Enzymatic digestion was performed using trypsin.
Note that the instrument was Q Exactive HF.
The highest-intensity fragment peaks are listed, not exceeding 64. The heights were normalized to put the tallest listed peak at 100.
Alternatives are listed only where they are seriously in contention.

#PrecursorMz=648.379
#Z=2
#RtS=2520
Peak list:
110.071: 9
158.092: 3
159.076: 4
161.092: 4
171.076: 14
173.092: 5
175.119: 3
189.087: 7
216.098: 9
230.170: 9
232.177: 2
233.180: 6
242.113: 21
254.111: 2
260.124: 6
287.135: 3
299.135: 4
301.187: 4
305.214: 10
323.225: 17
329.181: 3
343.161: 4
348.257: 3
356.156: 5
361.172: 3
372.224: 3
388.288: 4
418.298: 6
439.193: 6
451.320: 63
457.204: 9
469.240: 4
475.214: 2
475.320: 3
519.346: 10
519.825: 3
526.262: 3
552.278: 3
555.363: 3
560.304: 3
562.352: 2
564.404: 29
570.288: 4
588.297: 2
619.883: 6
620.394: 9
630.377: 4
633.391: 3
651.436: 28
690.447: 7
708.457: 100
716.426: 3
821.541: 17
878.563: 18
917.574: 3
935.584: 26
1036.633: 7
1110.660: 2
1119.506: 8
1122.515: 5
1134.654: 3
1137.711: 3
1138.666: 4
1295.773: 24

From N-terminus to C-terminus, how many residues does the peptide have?
Residues: 11.

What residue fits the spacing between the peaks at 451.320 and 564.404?
Observed difference: 113.084. Matching residue: leucine or isoleucine (L/I). Residue mass: 113.084.

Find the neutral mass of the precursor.
The neutral mass is 1294.743 Da, from (m/z − 1.00728) × 2.

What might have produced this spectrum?
- TSATGGLGSIK(+304.21) [99%]

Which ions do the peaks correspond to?
159.076	internal SA
161.092	a2
171.076	b2-18
173.092	internal AT
189.087	b2
216.098	internal TGG
242.113	b3-18
260.124	b3
287.135	internal ATGG
305.214	whole tag
329.181	internal TGGL
343.161	b4-18
361.172	b4
451.320	y1
457.204	b6-18
475.214	b6
560.304	a7
564.404	y2
570.288	b7-18
588.297	b7
651.436	y3
690.447	y4-18
708.457	y4
821.541	y5
878.563	y6
917.574	y7-18
935.584	y7
1036.633	y8